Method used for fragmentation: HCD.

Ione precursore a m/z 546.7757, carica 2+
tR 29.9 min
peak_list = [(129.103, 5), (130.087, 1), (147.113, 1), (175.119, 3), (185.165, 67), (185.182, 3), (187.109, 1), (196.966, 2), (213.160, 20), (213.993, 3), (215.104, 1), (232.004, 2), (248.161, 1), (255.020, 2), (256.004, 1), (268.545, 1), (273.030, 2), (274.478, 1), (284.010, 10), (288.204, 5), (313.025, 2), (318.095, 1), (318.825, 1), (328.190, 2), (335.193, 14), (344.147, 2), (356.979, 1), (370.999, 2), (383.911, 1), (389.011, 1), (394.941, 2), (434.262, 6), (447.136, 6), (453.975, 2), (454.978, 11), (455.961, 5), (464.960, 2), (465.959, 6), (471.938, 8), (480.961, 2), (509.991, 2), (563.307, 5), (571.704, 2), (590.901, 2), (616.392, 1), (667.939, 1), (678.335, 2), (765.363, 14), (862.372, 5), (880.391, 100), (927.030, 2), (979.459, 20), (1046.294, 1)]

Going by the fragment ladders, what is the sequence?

A precursor at m/z 546.7757 with charge 2+ means a neutral mass of 1091.537 Da.

We read the y series from the C-terminus, starting from water plus a proton (19.018):
y1 147.113: +128.095 = K
y2 248.161: +101.048 = T
y3 335.193: +87.032 = S
y4 434.262: +99.069 = V
y5 563.307: +129.045 = E
y6 678.335: +115.028 = D
y7 765.363: +87.028 = S
y8 880.391: +115.028 = D
y9 979.459: +99.068 = V
From the last y ion to the whole peptide (MH+): 113.09 = L/I

b fragments, read from the N-terminus, starting with one proton (1.007):
b2 213.160: +212.153 = possibly L/I + V (order not shown)
b3 328.190: +115.030 = D

The peptide IVDSDEVSTK is the match, with a theoretical mass of 1091.535 Da. The mass differences alone cannot distinguish L from I.

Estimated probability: 99%
Marked peaks: 147.113 [y1+], 248.161 [y2+], 335.193 [y3+], 434.262 [y4+], 563.307 [y5+], 678.335 [y6+], 765.363 [y7+], 880.391 [y8+], 979.459 [y9+], 213.160 [b2+], 328.190 [b3+], 129.103 [y1-H2O+], 130.087 [y1-NH3+], 185.165 [a2+], 187.109 [int. VS], 215.104 [int. VD], 318.095 [int. DSD], 344.147 [int. DEV], 447.136 [int. DSDE]